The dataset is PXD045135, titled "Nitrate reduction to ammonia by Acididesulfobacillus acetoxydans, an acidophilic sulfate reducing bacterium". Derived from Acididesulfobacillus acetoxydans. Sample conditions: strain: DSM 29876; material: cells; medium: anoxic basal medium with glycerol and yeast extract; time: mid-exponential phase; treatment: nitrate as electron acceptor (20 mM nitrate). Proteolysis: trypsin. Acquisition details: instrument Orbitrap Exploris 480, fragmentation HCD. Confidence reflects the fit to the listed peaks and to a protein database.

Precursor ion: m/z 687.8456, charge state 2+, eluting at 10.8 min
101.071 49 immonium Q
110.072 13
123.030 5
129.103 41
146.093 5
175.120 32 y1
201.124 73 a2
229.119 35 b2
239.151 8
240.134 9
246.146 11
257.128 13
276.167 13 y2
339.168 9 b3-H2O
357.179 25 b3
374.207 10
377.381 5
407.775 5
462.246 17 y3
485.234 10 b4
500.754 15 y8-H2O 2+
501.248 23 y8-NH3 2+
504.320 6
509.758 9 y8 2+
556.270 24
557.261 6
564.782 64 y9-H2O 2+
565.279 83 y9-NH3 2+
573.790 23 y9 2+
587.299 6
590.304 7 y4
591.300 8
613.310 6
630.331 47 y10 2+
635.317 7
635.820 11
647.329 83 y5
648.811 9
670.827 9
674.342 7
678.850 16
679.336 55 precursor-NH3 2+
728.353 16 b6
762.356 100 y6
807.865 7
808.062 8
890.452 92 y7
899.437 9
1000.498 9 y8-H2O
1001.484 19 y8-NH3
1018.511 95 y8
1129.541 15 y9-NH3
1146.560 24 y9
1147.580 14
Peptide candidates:
* DLQQKDGQWTR 0.99
Error: +5.7 ppm | Backbone bonds with an ion: 10 of 10 | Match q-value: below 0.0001 | Species: Acididesulfobacillus acetoxydans | Stretches of unproven order: none